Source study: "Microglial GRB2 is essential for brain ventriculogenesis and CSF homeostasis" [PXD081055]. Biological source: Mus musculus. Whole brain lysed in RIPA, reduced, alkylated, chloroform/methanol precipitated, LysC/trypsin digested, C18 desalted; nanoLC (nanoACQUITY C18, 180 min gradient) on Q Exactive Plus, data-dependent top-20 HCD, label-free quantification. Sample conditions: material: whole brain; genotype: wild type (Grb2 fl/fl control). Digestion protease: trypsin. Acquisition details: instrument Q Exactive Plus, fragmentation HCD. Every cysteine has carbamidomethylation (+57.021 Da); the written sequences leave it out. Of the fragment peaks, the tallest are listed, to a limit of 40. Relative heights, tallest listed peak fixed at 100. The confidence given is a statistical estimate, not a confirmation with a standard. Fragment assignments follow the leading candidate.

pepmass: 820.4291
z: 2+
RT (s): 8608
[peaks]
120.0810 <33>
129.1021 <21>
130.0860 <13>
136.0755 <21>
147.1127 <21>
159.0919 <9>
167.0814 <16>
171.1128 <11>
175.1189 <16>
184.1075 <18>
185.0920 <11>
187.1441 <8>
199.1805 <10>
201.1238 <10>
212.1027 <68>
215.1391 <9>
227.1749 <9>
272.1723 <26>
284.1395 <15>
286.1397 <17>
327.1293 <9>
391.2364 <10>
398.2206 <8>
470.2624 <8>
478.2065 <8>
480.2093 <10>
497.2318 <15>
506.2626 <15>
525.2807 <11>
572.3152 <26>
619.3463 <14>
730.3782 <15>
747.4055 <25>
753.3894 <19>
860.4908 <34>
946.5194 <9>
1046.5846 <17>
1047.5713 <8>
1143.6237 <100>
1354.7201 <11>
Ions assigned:
mz,ion
147.1127,y1
391.2364,y3
506.2626,y4
619.3463,y5
747.4055,y6
860.4908,y7
1143.6237,y9
572.3152,y9^2
1354.7201,y11
171.1128,b2
286.1397,b3
497.2318,b5
129.1021,y1-H2O
130.0860,y1-NH3
730.3782,y6-NH3
480.2093,b5-NH3
184.1075,internal PN-CO
212.1027,internal PN
284.1395,internal PW
327.1293,internal DPN
470.2624,internal LQID
525.2807,internal PWLQ
753.3894,internal PWLQID
159.0919,imm W
Sequences that fit:
  IGDPNPWLQIDLMK - confident
Mods: none
Molecular formula: C75H118N18O21S
Calculated monoisotopic mass: 1638.8440 Da
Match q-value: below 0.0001
Source protein: Contactin-associated protein 1 (Cntnap1, O54991)
Protein positions: 66-79
Species: Mus musculus
Precursor neutral mass: 1638.844 Da